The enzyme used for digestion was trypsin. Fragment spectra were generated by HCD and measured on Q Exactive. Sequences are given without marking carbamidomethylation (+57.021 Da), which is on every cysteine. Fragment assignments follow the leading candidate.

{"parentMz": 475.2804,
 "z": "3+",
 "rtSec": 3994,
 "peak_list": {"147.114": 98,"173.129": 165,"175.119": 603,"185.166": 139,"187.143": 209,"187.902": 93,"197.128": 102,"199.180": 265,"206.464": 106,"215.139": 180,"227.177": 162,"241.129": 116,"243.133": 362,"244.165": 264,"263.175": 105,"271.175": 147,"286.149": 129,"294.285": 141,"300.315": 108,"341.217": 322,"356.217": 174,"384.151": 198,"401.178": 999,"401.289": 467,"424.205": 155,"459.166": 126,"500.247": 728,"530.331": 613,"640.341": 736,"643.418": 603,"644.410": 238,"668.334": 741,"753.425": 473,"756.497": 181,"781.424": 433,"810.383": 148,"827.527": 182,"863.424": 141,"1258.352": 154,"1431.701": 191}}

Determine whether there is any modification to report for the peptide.
No modifications to list.

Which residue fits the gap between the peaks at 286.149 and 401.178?
Between the peaks lies a gap of 115.029, matching aspartate (D), for which the residue mass is 115.027.

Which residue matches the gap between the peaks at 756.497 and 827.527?
The step is 71.030; alanine (A) has residue mass 71.037 and matches it.

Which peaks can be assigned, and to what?
y1+ +R 175.119, y3+ +LI 401.289, y4+ +E 530.331, y5+ +L 643.418, y6+ +I 756.497, y7+ +A 827.527, b2+ +RE 286.149, b3+ +D 401.178, b4+ +V 500.247, b6+ +PA 668.334, b7+ +I 781.424, y2-NH3+ 271.175, b3-NH3+ 384.151, a6+ 640.341, a7+ 753.425, VP internal 197.128, IL-CO internal 199.180, LE-CO internal 215.139, IL internal 227.177, LE internal 243.133, ILE internal 356.217

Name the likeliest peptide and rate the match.
REDVPAILELIR - 0.99

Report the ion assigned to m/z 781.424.
The ion at m/z 781.424 is b7+, corresponding to the first 7 residues (REDVPAI), charge 1+.

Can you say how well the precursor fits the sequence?
Computed m/z 475.2804, giving -0.1 ppm error.

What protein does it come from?
N-acetyltransferase ats1 (MMYC01_201705, A0A175WF87), residues 13 to 24.

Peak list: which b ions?
b2, b3, b4, b6 and b7.